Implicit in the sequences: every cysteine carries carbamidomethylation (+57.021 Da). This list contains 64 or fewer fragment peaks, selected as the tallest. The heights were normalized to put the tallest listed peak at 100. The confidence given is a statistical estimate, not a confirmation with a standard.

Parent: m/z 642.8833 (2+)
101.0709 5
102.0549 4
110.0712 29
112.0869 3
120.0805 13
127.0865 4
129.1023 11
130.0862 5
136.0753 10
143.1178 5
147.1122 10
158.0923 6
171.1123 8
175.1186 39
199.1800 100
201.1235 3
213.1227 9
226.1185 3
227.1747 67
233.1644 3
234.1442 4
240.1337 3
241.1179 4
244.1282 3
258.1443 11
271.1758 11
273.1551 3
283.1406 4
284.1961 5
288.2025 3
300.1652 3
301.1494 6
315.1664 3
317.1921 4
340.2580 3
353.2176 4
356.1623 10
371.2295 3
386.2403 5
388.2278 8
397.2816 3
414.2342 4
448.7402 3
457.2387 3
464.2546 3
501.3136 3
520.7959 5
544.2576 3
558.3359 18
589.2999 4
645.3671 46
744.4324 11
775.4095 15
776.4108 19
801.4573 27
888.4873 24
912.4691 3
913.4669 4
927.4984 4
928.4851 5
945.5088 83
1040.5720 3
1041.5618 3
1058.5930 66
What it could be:
#1 IIIGSGVSGLAAAR, probability 99%
Calculated monoisotopic mass: 1283.7561 Da; Precursor mass error: -3.2 ppm; Matched intensity: 73%; Cleavages seen: 11 of 13; From protein: Lysine-specific histone demethylase 1A (KDM1A, O60341); Residues: 282-295; Protein's organism: Homo sapiens; Neutral mass: 1283.752 Da; Order not fixed by the main ion series: none
Identified fragments:
175.1186	y1
317.1921	y3
388.2278	y4
501.3136	y5
558.3359	y6
645.3671	y7
744.4324	y8
801.4573	y9
888.4873	y10
945.5088	y11
1058.5930	y12
227.1747	b2
340.2580	b3
397.2816	b4
158.0923	y1-NH3
300.1652	y3-NH3
927.4984	y11-H2O
928.4851	y11-NH3
464.2546	y11-H2O++
1041.5618	y12-NH3
520.7959	y12-H2O++
199.1800	a2
143.1178	IG-CO internal
171.1123	IG internal
226.1185	SGV-H2O internal
240.1337	IGS-H2O internal
244.1282	SGV internal
258.1443	IGS internal
284.1961	IIG internal
301.1494	GSGV internal
315.1664	IGSG internal
371.2295	IIGS internal
112.0869	imm R-NH3

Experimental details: Origin (species): Homo sapiens. Fragmentation = HCD.